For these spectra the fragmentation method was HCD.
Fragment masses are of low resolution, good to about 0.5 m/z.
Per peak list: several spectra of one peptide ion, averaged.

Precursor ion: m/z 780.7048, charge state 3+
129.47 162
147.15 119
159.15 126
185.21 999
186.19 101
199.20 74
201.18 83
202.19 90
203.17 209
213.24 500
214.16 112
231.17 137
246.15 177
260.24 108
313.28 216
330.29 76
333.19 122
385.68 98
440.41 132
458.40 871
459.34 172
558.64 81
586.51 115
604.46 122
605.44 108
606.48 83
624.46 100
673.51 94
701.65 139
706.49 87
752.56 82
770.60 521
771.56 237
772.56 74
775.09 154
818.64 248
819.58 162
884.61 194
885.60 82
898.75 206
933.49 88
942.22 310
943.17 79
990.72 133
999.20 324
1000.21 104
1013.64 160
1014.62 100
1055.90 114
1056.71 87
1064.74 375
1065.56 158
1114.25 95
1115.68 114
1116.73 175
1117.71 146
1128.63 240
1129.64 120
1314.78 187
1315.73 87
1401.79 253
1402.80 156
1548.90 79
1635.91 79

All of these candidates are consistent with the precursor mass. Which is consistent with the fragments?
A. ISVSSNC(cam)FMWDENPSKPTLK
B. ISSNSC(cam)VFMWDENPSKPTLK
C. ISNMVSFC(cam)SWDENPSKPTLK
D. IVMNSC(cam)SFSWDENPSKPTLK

The answer is IVMNSC(cam)SFSWDENPSKPTLK, option D.

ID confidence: 0.99
Matched peaks: 147.15 [y1]; 260.24 [y2]; 458.40 [y4]; 586.51 [y5]; 673.51 [y6]; 770.60 [y7]; 884.61 [y8]; 1013.64 [y9]; 1128.63 [y10]; 1314.78 [y11]; 1401.79 [y12]; 701.65 [y12^2+]; 1548.90 [y13]; 1635.91 [y14]; 818.64 [y14^2+]; 898.75 [y15^2+]; 999.20 [y17^2+]; 1064.74 [y18^2+]; 1114.25 [y19^2+]; 213.24 [b2]; 752.56 [y7-H2O]; 185.21 [a2]; 440.41 [y4-H2O or b4-H2O]; 942.22 [y16^2+ or b16^2+]; 159.15 [imm(W)]; 459.34 [y4 M+1]; 771.56 [y7 M+1]; 885.60 [y8 M+1]; 1014.62 [y9 M+1]; 1129.64 [y10 M+1]; 1315.73 [y11 M+1]; 1402.80 [y12 M+1]